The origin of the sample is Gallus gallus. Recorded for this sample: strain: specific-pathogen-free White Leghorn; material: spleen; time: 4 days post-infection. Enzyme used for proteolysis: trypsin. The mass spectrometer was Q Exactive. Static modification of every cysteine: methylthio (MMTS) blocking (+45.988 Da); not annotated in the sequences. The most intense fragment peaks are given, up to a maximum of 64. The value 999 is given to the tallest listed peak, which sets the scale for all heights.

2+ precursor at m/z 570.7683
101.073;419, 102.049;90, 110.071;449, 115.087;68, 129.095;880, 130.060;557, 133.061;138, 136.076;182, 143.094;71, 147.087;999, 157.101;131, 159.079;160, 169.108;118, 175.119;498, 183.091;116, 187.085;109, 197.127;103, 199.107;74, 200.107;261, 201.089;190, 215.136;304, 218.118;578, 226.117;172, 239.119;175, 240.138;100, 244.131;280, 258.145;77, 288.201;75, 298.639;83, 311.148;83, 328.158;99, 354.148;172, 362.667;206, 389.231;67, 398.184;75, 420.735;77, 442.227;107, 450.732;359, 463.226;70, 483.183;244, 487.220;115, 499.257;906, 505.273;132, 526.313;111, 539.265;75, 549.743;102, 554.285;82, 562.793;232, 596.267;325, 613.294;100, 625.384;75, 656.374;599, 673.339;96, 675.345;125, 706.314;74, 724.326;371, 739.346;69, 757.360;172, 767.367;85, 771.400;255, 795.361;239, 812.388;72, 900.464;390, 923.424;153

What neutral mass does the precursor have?
Neutral mass: 1139.522 Da; formula: (m/z − 1.00728) × 2.

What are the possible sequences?
HTDELQAQAQ [0.95]

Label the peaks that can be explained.
| m/z | ion |
|---|---|
| 110.071 | imm H |
| 724.326 | b6 |
| 596.267 | b5 |
| 483.183 | b4 |
| 795.361 | b7 |
| 362.667 | b6(2+) |
| 201.089 | y2-NH3 |
| 354.148 | b6-NH3(2+) |
| 923.424 | b8 |
| 767.367 | a7 |
| 298.639 | b5(2+) |
| 398.184 | b7(2+) |
| 706.314 | b6-H2O |